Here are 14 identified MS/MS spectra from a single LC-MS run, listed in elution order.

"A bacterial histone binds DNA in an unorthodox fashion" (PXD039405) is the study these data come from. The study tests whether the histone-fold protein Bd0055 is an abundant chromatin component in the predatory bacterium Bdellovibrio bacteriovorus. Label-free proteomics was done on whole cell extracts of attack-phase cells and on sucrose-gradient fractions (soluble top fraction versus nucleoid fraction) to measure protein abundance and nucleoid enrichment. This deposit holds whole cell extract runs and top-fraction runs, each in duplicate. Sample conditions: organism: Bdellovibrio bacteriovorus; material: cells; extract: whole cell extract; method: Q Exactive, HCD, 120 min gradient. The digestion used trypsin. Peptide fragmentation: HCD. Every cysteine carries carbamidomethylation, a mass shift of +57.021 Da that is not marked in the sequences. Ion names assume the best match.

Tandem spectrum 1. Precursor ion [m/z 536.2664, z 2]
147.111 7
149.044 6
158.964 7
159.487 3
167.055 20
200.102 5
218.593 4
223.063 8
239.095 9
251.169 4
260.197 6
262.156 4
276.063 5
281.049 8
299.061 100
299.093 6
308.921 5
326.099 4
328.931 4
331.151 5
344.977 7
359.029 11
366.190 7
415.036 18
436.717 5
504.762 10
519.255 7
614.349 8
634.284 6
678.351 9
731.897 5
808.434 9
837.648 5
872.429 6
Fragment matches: 147.111 [y(1)]; 260.197 [y(2)]; 678.351 [y(6)]; 872.429 [y(8)]; 436.717 [y(8)(2+)]; 200.102 [b(2)]; 519.255 [y(4)-NH3]; 614.349 [y(6)-CH4SO]; 808.434 [y(8)-CH4SO]
Leading candidate: AQGHAAEM[Oxidation]LK (prob. 90%)

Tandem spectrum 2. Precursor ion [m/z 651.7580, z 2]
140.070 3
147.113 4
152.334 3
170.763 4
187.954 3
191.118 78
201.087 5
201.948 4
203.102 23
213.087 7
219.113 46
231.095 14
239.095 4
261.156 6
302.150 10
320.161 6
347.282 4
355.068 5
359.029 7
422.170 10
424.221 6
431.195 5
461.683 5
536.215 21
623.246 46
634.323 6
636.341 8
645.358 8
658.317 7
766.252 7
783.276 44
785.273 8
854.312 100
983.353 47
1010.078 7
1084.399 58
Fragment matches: 147.113 [y(1)]; 422.170 [y(3)]; 536.215 [y(4)]; 623.246 [y(5)]; 783.276 [y(6)]; 854.312 [y(7)]; 983.353 [y(8)]; 1084.399 [y(9)]; 219.113 [b(2)]; 320.161 [b(3)]; 766.252 [y(6)-NH3]; 302.150 [b(3)-H2O]; 431.195 [b(4)-H2O]; 191.118 [a(2)]; 201.087 [internal EA]; 203.102 [internal TE-CO]; 213.087 [internal TE-H2O]; 231.095 [internal TE]
Leading candidate: AFTEACSNCDK (prob. 99%)

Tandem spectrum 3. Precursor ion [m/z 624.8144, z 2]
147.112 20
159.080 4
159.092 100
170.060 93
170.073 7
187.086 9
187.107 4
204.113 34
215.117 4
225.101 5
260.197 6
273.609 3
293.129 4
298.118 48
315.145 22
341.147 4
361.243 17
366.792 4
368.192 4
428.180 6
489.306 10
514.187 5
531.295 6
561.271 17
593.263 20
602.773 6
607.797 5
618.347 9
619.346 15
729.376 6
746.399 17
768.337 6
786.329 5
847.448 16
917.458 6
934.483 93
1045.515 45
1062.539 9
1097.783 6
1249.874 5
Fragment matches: 147.112 [y(1)]; 260.197 [y(2)]; 361.243 [y(3)]; 489.306 [y(4)]; 618.347 [y(5)]; 746.399 [y(6)]; 847.448 [y(7)]; 934.483 [y(8)]; 1062.539 [y(9)]; 315.145 [b(2)]; 729.376 [y(6)-NH3]; 917.458 [y(8)-NH3]; 1045.515 [y(9)-NH3]; 298.118 [b(2)-NH3]; 159.092 [imm. W]
Leading candidate: WQSTQEQTLK (prob. 99%)

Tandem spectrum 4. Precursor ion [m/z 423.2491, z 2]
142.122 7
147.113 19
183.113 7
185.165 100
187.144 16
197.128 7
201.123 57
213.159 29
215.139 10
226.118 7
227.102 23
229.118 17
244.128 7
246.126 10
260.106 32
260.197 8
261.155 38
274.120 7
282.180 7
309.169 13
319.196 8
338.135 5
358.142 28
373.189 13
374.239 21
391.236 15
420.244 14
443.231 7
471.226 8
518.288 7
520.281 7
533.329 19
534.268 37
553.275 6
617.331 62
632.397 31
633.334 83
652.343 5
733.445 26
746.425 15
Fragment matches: 147.113 [y(1)]; 261.155 [y(2)]; 374.239 [y(3)]; 534.268 [y(4)]; 633.334 [y(5)]; 746.425 [y(6)]; 213.159 [b(2)]; 244.128 [y(2)-NH3]; 185.165 [a(2)]; 246.126 [internal CI-CO]; 260.106 [internal VC]; 274.120 [internal CI]; 373.189 [internal IVC]
Leading candidate: VIVCINK (prob. 99%)
Probable second peptide in the scan: ITVLTTAK, 2+, precursor 423.77. Ions: 215.139 [b(2)]; 319.196 [y(3)]; 420.244 [y(4)]; 533.329 [y(5)]; 632.397 [y(6)]; 733.445 [y(7)]

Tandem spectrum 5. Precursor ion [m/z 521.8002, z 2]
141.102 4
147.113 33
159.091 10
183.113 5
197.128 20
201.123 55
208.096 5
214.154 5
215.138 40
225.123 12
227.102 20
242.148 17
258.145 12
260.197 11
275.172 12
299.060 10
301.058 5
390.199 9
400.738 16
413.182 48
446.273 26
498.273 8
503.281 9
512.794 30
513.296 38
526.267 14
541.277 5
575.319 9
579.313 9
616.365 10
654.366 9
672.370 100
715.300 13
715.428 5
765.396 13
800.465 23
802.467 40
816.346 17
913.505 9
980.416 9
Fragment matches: 147.113 [y(1)]; 260.197 [y(2)]; 446.273 [y(3)]; 575.319 [y(4)]; 672.370 [y(5)]; 800.465 [y(6)]; 400.738 [y(6)(2+)]; 654.366 [y(5)-H2O]; 225.123 [b(2)-H2O]; 579.313 [b(5)-H2O]; 765.396 [b(6)-H2O]; 215.138 [a(2)]; 512.794 [precursor-H2O(2+)]; 227.102 [internal PE]; 413.182 [internal PEW]; 526.267 [internal PEWL]; 541.277 [internal KPEW]; 159.091 [imm. W]
Leading candidate: EIKPEWLK (prob. 99%)
Probable second peptide in the scan: IQSVLLDQK, 2+, precursor 522.31. Ions: 242.148 [b(2)]; 275.172 [y(2)]; 390.199 [y(3)]; 503.281 [y(4)]; 616.365 [y(5)]; 802.467 [y(7)]

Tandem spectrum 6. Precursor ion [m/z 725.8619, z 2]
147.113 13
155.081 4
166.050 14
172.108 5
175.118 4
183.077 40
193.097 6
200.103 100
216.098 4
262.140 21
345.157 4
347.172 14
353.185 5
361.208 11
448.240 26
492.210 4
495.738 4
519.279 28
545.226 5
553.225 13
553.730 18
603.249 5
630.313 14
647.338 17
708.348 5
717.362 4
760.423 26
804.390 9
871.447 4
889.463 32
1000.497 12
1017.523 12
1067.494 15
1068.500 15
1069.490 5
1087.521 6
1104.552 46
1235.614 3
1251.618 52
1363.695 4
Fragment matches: 147.113 [y(1)]; 262.140 [y(2)]; 361.208 [y(3)]; 448.240 [y(4)]; 519.279 [y(5)]; 647.338 [y(6)]; 760.423 [y(7)]; 889.463 [y(8)]; 1017.523 [y(9)]; 1104.552 [y(10)]; 1251.618 [y(11)]; 200.103 [b(2)]; 347.172 [b(3)]; 804.390 [b(7)]; 630.313 [y(6)-NH3]; 871.447 [y(8)-H2O]; 1000.497 [y(9)-NH3]; 1087.521 [y(10)-NH3]; 183.077 [b(2)-NH3]; 172.108 [a(2)]; 216.098 [internal SQ]; 492.210 [internal FSQE]
Leading candidate: AQFSQELQASVDK (prob. 99%)

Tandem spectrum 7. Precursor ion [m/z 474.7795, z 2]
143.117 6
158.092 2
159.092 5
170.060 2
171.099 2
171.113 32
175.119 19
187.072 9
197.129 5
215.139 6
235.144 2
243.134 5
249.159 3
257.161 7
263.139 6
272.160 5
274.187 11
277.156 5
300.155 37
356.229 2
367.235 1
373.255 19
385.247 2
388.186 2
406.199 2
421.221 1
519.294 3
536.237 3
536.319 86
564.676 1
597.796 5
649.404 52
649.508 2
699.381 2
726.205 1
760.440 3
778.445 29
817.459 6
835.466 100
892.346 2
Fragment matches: 175.119 [y(1)]; 274.187 [y(2)]; 373.255 [y(3)]; 536.319 [y(4)]; 649.404 [y(5)]; 778.445 [y(6)]; 835.466 [y(7)]; 171.113 [b(2)]; 300.155 [b(3)]; 158.092 [y(1)-NH3]; 257.161 [y(2)-NH3]; 356.229 [y(3)-NH3]; 519.294 [y(4)-NH3]; 760.440 [y(6)-H2O]; 817.459 [y(7)-H2O]; 143.117 [a(2)]; 272.160 [a(3)]; 187.072 [internal GE]; 215.139 [internal EI-CO]; 235.144 [internal YV-CO]; 243.134 [internal EI]; 249.159 [internal IY-CO]; 263.139 [internal YV]; 277.156 [internal IY]; 388.186 [internal EIY-H2O]; 406.199 [internal EIY]
Leading candidate: LGEIYVVR (prob. 99%)

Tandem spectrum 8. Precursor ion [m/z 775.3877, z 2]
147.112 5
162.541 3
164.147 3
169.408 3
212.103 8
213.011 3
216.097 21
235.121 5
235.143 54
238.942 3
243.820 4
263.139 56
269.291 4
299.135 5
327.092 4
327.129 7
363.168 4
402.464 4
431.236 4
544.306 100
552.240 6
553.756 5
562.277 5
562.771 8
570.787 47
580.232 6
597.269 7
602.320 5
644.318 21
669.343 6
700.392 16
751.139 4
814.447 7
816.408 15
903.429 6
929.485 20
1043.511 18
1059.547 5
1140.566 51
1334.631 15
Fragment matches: 147.112 [y(1)]; 544.306 [y(5)]; 700.392 [y(7)]; 814.447 [y(8)]; 929.485 [y(9)]; 1043.511 [y(10)]; 1140.566 [y(11)]; 570.787 [y(11)(2+)]; 644.318 [y(12)(2+)]; 263.139 [b(2)]; 562.277 [y(11)-NH3(2+)]; 235.143 [a(2)]; 212.103 [internal PN]; 299.135 [internal PNS]; 327.129 [internal PND]
Leading candidate: VYFPNDNGVPNSVK (prob. 99%)

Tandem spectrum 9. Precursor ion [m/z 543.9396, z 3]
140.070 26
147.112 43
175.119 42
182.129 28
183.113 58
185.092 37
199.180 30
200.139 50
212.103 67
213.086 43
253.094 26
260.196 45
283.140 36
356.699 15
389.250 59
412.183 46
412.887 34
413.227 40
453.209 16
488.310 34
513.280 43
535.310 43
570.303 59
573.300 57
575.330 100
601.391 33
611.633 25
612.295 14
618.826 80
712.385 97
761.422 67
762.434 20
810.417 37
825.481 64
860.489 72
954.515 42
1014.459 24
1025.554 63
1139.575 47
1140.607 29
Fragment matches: 175.119 [y(1)]; 389.250 [y(3)]; 575.330 [y(4)]; 712.385 [y(5)]; 356.699 [y(5)(2+)]; 825.481 [y(6)]; 954.515 [y(7)]; 1025.554 [y(8)]; 513.280 [y(8)(2+)]; 570.303 [y(9)(2+)]; 618.826 [y(10)(2+)]; 412.887 [y(10)(3+)]; 213.086 [b(2)-H2O]; 212.103 [internal PN]; 283.140 [internal PNA]; 412.183 [internal PNAE]
Leading candidate: ETYPNAEIHWITR (prob. 99%)

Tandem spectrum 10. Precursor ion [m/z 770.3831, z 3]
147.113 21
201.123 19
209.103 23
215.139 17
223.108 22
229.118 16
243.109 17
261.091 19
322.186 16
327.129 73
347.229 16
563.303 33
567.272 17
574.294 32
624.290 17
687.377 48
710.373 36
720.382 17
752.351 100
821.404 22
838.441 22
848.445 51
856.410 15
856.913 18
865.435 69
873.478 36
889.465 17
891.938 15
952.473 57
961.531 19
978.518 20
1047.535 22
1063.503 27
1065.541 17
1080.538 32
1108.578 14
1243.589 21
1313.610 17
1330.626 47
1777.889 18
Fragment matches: 147.113 [y(1)]; 347.229 [y(3)]; 563.303 [y(5)]; 710.373 [y(6)]; 952.473 [y(8)]; 1080.538 [y(9)]; 1243.589 [y(10)]; 1330.626 [y(11)]; 209.103 [b(2)]; 322.186 [b(3)]; 567.272 [b(5)]; 624.290 [b(6)]; 752.351 [b(7)]; 865.435 [b(8)]; 978.518 [b(9)]; 1065.541 [b(10)]; 821.404 [y(7)-NH3]; 1063.503 [y(9)-NH3]; 1313.610 [y(11)-NH3]; 1047.535 [b(10)-H2O]; 201.123 [internal LS]; 243.109 [internal QN]
Leading candidate: AHLNMGQLLSYQNQFSESLK picked at isotope +1 (prob. 90%)

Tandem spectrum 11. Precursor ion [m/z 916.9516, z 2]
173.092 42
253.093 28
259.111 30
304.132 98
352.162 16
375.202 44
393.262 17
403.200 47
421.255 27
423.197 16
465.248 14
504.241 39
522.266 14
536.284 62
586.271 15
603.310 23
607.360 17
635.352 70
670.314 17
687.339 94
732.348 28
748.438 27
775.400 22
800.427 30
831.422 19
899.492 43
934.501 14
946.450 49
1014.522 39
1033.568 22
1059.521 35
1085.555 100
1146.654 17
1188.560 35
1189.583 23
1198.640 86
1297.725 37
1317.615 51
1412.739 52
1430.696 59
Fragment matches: 375.202 [y(3)]; 504.241 [y(4)]; 603.310 [y(5)]; 732.348 [y(6)]; 831.422 [y(7)]; 946.450 [y(8)]; 1059.521 [y(9)]; 1188.560 [y(10)]; 1317.615 [y(11)]; 1430.696 [y(12)]; 173.092 [b(2)]; 304.132 [b(3)]; 403.200 [b(4)]; 586.271 [y(10)-NH3(2+)]
Leading candidate: TAMVIEELDVEVENNK (prob. 99%)

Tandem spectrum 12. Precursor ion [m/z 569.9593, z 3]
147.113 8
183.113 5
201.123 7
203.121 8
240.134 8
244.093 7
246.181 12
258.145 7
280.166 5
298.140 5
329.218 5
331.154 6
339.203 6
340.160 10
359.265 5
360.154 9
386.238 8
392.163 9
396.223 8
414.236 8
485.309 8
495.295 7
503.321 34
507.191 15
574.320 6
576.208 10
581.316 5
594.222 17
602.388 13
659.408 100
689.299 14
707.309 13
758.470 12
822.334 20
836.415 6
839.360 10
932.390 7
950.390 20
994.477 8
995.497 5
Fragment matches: 147.113 [y(1)]; 246.181 [y(2)]; 359.265 [y(3)]; 503.321 [y(5)]; 602.388 [y(6)]; 659.408 [y(7)]; 758.470 [y(8)]; 360.154 [b(3)]; 507.191 [b(4)]; 594.222 [b(5)]; 707.309 [b(6)]; 822.334 [b(7)]; 950.390 [b(8)]; 485.309 [y(5)-H2O]; 576.208 [b(5)-H2O]; 689.299 [b(6)-H2O]; 932.390 [b(8)-H2O]; 183.113 [internal SI-H2O]; 201.123 [internal SI]; 240.134 [internal GSL-H2O]; 244.093 [internal DQ]; 258.145 [internal GSL]; 392.163 [internal PFM[Oxidation]]
Leading candidate: DPFM[Oxidation]SIDQVGVGSLVK (prob. 99%)

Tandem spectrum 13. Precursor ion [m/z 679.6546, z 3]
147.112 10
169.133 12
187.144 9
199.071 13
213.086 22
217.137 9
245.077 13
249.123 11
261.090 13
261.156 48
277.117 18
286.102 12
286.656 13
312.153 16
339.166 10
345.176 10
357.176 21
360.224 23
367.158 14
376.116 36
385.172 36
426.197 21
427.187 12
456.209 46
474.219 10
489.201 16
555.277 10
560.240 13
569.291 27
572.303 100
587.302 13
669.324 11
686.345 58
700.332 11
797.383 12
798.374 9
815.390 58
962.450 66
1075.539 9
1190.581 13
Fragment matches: 147.112 [y(1)]; 261.156 [y(2)]; 360.224 [y(3)]; 572.303 [y(5)]; 286.656 [y(5)(2+)]; 686.345 [y(6)]; 815.390 [y(7)]; 962.450 [y(8)]; 1075.539 [y(9)]; 474.219 [b(5)]; 587.302 [b(6)]; 555.277 [y(5)-NH3]; 669.324 [y(6)-NH3]; 797.383 [y(7)-H2O]; 199.071 [b(2)-H2O]; 286.102 [b(3)-H2O]; 385.172 [b(4)-H2O]; 456.209 [b(5)-H2O]; 569.291 [b(6)-H2O]; 700.332 [b(7)-H2O]; 213.086 [internal PD]; 245.077 [internal ED]; 249.123 [internal FE-CO]; 261.090 [internal ME]; 277.117 [internal FE]; 312.153 [internal PDV]; 345.176 [internal SSVA]; 376.116 [internal MED]; 426.197 [internal NPDV]; 489.201 [internal LMED]
Leading candidate: ESSVALMEDLFENPDVNK (prob. 99%)

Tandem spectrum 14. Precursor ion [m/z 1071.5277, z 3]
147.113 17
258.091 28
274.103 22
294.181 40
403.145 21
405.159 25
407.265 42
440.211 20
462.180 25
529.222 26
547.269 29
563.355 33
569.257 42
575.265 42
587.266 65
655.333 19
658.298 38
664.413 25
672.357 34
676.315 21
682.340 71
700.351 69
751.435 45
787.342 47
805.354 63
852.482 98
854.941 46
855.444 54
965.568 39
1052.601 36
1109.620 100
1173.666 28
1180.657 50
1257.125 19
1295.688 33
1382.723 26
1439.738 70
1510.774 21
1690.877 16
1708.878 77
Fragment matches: 147.113 [y(1)]; 294.181 [y(2)]; 407.265 [y(3)]; 563.355 [y(5)]; 751.435 [y(7)]; 852.482 [y(8)]; 965.568 [y(9)]; 1052.601 [y(10)]; 1109.620 [y(11)]; 1180.657 [y(12)]; 1295.688 [y(13)]; 1382.723 [y(14)]; 1439.738 [y(15)]; 1510.774 [y(16)]; 1708.878 [y(18)]; 854.941 [y(18)(2+)]; 1257.125 [y(25)(2+)]; 587.266 [b(6)]; 700.351 [b(7)]; 1690.877 [y(18)-H2O]; 440.211 [b(5)-H2O]; 569.257 [b(6)-H2O]; 682.340 [b(7)-H2O]; 672.357 [a(7)]; 258.091 [internal PC]; 274.103 [internal TGD]; 403.145 [internal TGDE]; 405.159 [internal PCF]; 462.180 [internal PCFG]; 529.222 [internal PTAGSD]; 575.265 [internal PCFGL]; 676.315 [internal PCFGLT]; 855.444 [y(18)(2+) isotope]
Leading candidate: LATGDEIPCFGLTEPTAGSDAGSITSTGVLFK (prob. 99%)